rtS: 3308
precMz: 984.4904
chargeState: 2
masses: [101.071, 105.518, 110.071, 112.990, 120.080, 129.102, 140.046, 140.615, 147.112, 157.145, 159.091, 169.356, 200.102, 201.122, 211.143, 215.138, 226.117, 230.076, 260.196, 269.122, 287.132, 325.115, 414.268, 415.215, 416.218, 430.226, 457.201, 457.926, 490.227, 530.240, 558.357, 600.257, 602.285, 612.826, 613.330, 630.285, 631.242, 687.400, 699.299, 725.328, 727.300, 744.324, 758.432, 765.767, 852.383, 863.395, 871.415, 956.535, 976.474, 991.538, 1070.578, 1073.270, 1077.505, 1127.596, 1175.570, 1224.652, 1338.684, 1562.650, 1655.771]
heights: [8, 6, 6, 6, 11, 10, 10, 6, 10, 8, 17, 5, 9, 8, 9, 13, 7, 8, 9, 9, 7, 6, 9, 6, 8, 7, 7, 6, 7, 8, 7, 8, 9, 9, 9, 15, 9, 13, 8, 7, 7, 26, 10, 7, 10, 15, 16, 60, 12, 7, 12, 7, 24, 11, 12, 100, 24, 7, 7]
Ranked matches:
1. ITDGGWNPGNPTAEANLLK - 0.99
Mods: none
Elemental formula: C86H134N24O29
Theoretical neutral mass: 1966.9749 Da
Explained intensity: 54%
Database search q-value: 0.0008
Source protein: Sushi, von Willebrand factor type A, EGF and pentraxin domain-containing protein 1-like (LOC116291852, A0A6P8HQJ9)
Precursor neutral mass: 1966.966 Da
Assignments:
- 129.10: y1-18
- 147.11: y1
- 159.09: immonium W
- 215.14: b2
- 230.08: internal DGG
- 260.20: y2
- 269.12: internal NPG
- 558.36: y5
- 602.29: a6
- 612.83: y12^2
- 613.33: y12^2 13C
- 630.29: b6
- 687.40: y6
- 727.30: b7-17
- 744.32: b7
- 758.43: y7
- 956.54: y9
- 1070.58: y10
- 1127.60: y11
- 1224.65: y12
- 1338.68: y13

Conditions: The sample comes from Actinia fragacea. Conditions of this sample: extract: SDT buffer protein extract, trypsin digest. Proteolysis was carried out with trypsin. Instrument of acquisition: Q Exactive HF.